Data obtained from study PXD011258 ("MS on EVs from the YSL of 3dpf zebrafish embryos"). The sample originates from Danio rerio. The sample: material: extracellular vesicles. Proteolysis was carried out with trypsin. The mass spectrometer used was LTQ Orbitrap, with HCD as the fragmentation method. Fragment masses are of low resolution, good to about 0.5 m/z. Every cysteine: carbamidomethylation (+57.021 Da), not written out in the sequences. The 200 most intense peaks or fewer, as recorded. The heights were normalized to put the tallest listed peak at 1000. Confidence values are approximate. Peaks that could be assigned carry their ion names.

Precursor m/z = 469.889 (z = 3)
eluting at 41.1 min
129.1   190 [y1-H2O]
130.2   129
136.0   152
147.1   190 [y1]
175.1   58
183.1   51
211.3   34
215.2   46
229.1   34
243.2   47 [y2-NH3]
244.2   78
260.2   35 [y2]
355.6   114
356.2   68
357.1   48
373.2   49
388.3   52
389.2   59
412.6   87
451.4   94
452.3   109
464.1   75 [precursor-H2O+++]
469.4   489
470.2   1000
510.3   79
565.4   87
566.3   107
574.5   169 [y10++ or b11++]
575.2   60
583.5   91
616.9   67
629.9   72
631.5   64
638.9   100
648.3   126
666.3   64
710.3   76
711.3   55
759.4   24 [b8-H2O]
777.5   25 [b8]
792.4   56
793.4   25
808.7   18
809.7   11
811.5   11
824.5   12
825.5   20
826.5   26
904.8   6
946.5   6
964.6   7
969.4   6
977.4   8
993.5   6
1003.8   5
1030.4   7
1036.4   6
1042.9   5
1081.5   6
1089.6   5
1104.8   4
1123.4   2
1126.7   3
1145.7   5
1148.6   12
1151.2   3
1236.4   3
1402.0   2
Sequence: STAETDGDELEIK - 0.95
Neutral mass: 1406.645 Da
Order not shown by the fragments: S1-D8, E9-E11